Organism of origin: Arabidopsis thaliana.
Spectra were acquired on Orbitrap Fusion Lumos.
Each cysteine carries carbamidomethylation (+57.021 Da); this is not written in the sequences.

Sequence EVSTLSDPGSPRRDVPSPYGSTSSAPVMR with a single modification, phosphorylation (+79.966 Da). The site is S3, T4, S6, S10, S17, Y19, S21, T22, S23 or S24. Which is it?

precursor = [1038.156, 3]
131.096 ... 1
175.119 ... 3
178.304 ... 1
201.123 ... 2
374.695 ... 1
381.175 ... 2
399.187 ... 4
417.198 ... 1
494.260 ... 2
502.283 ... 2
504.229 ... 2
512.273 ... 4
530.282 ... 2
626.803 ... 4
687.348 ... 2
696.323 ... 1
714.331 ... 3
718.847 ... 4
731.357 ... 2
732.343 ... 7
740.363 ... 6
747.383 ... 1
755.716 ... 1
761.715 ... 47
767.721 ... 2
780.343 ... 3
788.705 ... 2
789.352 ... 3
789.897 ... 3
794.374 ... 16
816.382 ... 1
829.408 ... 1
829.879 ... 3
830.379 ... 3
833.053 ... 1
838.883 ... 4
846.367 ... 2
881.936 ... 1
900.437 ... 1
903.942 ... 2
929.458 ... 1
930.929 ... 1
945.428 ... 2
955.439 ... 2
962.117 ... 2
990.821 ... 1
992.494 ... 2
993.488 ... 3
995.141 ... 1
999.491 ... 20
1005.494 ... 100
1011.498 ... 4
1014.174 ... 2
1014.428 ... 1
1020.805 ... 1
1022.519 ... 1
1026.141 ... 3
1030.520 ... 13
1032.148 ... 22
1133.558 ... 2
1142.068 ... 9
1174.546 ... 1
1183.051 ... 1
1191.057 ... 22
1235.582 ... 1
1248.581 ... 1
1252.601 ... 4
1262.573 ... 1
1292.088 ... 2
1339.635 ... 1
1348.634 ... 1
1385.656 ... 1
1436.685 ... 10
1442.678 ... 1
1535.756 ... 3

A fit to b7 at 732.343, y22++ at 1191.057 and y23++ at 1248.581 is obtained with S10 and not with S6. Putting the modification on S10 matches b7 at 732.343, y22++ at 1191.057 and y24++ at 1292.088; putting it on T4 does not. A fit to b7 at 732.343, y22++ at 1191.057 and y24++ at 1292.088 is obtained with S10 and not with S3. site: S10 | peptide: EVSTLSDPGS[Phospho]PRRDVPSPYGSTSSAPVMR.

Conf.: 99%
Peak assignments:
mz,ion
175.12,y1
502.28,y4
747.38,y7
1252.60,y12
626.80,y12++
1339.64,y13
1436.69,y14
718.85,y14++
1535.76,y15
903.94,y17++
1030.52,y19++
1191.06,y22++
1248.58,y23++
1292.09,y24++
1348.63,y25++
1442.68,y27++
962.12,y27+++
995.14,y28+++
417.20,b4
530.28,b5
732.34,b7
789.35,b14++
838.88,b15++
930.93,b17++
1235.58,y12-NH3
1142.07,y22-H3PO4++
399.19,b4-H2O
512.27,b5-H2O
714.33,b7-H2O
955.44,b10-H3PO4
740.36,b14-H3PO4++
780.34,b14-H2O++
789.90,b15-H3PO4++
829.88,b15-H2O++
830.38,b15-NH3++
881.94,b17-H3PO4++
201.12,a2
1005.49,parent-H3PO4+++
1032.15,parent-H2O+++